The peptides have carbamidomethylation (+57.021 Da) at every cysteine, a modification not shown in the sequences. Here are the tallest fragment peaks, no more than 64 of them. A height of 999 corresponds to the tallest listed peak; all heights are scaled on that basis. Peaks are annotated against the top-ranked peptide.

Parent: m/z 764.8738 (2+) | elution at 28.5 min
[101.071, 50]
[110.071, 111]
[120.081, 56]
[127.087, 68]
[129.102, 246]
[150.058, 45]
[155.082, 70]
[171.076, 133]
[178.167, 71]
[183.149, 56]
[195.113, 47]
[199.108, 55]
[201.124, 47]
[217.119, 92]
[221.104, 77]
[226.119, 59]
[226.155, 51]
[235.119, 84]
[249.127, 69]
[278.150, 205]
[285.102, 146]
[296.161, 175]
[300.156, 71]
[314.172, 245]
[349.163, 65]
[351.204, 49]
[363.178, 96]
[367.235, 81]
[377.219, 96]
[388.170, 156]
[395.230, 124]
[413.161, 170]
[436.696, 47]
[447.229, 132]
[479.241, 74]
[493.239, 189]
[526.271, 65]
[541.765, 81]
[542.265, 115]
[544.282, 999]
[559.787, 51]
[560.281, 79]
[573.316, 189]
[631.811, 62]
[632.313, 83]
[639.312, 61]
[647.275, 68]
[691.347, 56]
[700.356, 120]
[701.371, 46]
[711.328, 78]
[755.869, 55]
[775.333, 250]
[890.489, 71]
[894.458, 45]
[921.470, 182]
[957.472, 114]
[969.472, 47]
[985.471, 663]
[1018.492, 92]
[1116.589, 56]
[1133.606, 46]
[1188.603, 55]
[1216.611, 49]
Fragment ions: 101.071 (immonium Q), 110.071 (immonium H), 150.058 (y1), 195.113 (internal-PP), 199.108 (internal-PT), 201.124 (internal-TV), 221.104 (b2-CH4SO), 226.119 (internal-QP), 235.119 (internal-PH), 249.127 (y2), 278.150 (internal-PPT-H2O), 285.102 (b2), 296.161 (internal-PPT), 349.163 (b3-CH4SO), 363.178 (internal-HQP), 388.170 (b6²⁺), 395.230 (internal-PPTV), 413.161 (b3), 436.696 (b7²⁺), 447.229 (y4), 493.239 (b8²⁺), 526.271 (y5-H2O), 541.765 (b9²⁺), 544.282 (y5), 573.316 (internal-PHQPL), 631.811 (b11-H2O²⁺), 632.313 (b11-H2O²⁺+i), 647.275 (b5), 755.869 (precursor-H2O²⁺), 775.333 (b6), 921.470 (b8-CH4SO), 957.472 (a8), 985.471 (b8), 1116.589 (y10)
Peptide: M[Oxidation]HQPHQPLPPTVM (confidence 99%)
PTMs: oxidation on M1
Error: +0.3 ppm
Bonds covered: 9 of 12
Protein match: Beta-casein (CSN2, P02666)
Protein positions: 159-171
Observed mass: 1527.733 Da
Residues whose order the peaks leave open: M1-H2, P4-H5, P10-T11

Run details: Sample organism: Faecalibacterium duncaniae. Sample conditions: strain: A2-165; medium: BHIS-GAC (brain heart infusion, yeast extract, glucose, acetate, cysteine); material: culture supernatant; extract: Oasis HLB solid-phase extraction, 10 kDa filtrate (peptides); time: 25 h (late stationary phase). Data were acquired on peptides that had not been treated with a protease. Mass spectrometer Orbitrap Fusion Lumos, fragmentation HCD.